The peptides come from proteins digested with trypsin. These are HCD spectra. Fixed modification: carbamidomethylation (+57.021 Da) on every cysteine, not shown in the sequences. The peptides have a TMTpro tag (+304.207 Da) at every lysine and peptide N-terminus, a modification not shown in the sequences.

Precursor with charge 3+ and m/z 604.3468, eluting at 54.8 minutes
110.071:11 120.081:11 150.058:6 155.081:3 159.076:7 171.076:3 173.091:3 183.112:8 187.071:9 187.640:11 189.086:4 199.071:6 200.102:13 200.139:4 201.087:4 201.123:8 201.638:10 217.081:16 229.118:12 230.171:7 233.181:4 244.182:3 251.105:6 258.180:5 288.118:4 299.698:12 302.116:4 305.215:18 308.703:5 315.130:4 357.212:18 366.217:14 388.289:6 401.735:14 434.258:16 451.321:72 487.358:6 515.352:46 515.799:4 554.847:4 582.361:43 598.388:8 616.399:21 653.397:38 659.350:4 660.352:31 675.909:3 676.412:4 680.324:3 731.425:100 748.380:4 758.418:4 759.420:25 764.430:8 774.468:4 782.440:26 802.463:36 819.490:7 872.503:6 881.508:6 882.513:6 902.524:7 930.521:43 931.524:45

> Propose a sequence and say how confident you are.
PLTDAQVEAMK (99%)

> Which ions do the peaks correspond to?
159.076 -> DA-28 internal; 173.091 -> EA-28 internal; 187.071 -> DA internal; 189.086 -> TD-28 internal; 199.071 -> TD-18 internal; 200.102 -> AQ internal; 201.087 -> EA internal; 201.123 -> VE-28 internal; 217.081 -> TD internal; 229.118 -> VE internal; 288.118 -> TDA internal; 305.215 -> cleaved tag; 315.130 -> DAQ internal; 451.321 -> y1; 487.358 -> a2; 515.352 -> b2; 582.361 -> y2; 598.388 -> b3-18; 616.399 -> b3; 653.397 -> y3; 731.425 -> b4; 764.430 -> y4-18; 774.468 -> a5; 782.440 -> y4; 802.463 -> b5; 881.508 -> y5; 882.513 -> y5 M+1; 902.524 -> a6; 930.521 -> b6; 931.524 -> b6 M+1